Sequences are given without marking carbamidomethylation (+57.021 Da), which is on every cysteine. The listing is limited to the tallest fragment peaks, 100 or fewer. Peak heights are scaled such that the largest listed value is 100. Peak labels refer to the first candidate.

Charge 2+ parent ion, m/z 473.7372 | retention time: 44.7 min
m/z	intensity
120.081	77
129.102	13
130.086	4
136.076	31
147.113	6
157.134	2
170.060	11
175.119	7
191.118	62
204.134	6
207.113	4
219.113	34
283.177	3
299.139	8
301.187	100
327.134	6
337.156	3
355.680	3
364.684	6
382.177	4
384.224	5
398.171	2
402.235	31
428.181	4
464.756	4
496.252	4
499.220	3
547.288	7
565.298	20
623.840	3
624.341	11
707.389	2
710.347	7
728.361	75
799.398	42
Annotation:
m/z 120.081: immonium F
m/z 129.102: y1-18
m/z 130.086: y1-17
m/z 136.076: immonium Y
m/z 147.113: y1
m/z 191.118: a2
m/z 204.134: y2
m/z 219.113: b2
m/z 283.177: y3-18
m/z 299.139: internal YY-28
m/z 301.187: y3
m/z 327.134: internal YY
m/z 355.680: y6-18^2
m/z 364.684: y6^2
m/z 382.177: b3
m/z 384.224: y4-18
m/z 398.171: internal AYY
m/z 402.235: y4
m/z 428.181: internal YYT
m/z 499.220: internal AYYT
m/z 547.288: y5-18
m/z 565.298: y5
m/z 710.347: y6-18
m/z 728.361: y6
m/z 799.398: y7
Proposed peptides:
1) FAYYTPGK - firm
Modifications: none | Error: +0.2 ppm | Bonds covered: 7 of 7 | From protein: 17-beta-hydroxysteroid dehydrogenase type 2 (HSD17B2, P37059) | Location: 335-342 | Protein's organism: Homo sapiens | Neutral mass: 945.460 Da | Residues the ladder does not order: none

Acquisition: The sample was taken from Homo sapiens. The sample: clinical group: histologically normal; time: fetal; material: liver; extract: basic reversed-phase peptide fractionation; method: basic reversed-phase fractionation, LTQ Orbitrap Elite; fraction: 10. Dissociation method: HCD.